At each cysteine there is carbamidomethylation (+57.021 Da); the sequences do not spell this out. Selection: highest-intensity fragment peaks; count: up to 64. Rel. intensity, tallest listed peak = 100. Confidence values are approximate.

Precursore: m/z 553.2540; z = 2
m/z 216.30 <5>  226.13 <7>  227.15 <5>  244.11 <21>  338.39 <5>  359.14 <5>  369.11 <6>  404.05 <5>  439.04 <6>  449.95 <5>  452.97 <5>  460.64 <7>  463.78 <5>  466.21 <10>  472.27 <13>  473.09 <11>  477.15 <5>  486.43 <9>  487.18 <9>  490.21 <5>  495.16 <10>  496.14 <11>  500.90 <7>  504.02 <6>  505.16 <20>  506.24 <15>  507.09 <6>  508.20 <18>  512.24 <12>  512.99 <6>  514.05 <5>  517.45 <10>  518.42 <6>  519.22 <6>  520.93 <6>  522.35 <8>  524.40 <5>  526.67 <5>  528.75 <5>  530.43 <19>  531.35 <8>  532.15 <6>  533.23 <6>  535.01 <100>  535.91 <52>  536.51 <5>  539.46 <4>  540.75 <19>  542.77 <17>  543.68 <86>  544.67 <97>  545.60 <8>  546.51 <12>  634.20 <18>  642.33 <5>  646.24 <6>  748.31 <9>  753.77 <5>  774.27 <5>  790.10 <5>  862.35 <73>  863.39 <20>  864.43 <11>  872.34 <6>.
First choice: NEDLDDAVSK
Confidence: 0.99
PTMs: none; Formula: C44H72N12O21; Bonds covered: 5 of 9
Fragment annotation:
mz,ion
226.13,b2-H2O
244.11,b2
359.14,b3
472.27,b4
496.14,y9 2+
544.67,precursor-H2O 2+
634.20,y6
862.35,y8
863.39,y8 iso1
872.34,b8

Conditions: The sample analysed here came from Eubacterium limosum. The sample: strain: ATCC 8486; genome: CP019962.1; material: cells; treatment: gamma-butyrobetaine as growth substrate; dose: 50 mM; medium: defined anaerobic low salt medium. The proteins had been digested by trypsin. The experiment used Orbitrap Fusion as its mass spectrometer. Fragment masses are of low resolution, good to about 0.5 m/z.